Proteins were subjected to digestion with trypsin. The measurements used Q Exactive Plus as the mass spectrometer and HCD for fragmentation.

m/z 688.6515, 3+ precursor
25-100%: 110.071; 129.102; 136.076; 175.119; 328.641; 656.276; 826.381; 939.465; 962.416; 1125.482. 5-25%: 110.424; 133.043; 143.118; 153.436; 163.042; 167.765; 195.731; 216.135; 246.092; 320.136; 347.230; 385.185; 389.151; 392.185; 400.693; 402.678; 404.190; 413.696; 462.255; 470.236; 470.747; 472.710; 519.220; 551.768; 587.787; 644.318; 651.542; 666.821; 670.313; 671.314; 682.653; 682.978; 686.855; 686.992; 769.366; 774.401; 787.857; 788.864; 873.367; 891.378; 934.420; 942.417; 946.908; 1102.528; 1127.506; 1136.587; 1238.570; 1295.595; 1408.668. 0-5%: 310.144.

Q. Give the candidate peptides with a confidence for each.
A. RVC[Carbamidomethyl]EVC[Carbamidomethyl]SAYLGLHDNDR
Confidence: confident

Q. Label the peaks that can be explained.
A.
175.119,y1 +R
404.190,y3 +ND
519.220,y4 +D
656.276,y5 +H
328.641,y5^2+
769.366,y6 +L
385.185,y6^2+
826.381,y7 +G
413.696,y7^2+
939.465,y8 +L
470.236,y8^2+
1102.528,y9 +Y
551.768,y9^2+
644.318,b5
402.678,b6^2+ +C[Carbamidomethyl]
891.378,b7 +S
962.416,b8 +A
1125.482,b9 +Y
1238.570,b10 +L
1295.595,b11 +G
1408.668,b12 +L
873.367,b7-18
472.710,b8-18^2+
934.420,a8
682.653,precursor-18^3+
682.978,precursor-17^3+
389.151,internal VC[Carbamidomethyl]E
110.071,imm. H
133.043,imm. C(cam)
136.076,imm. Y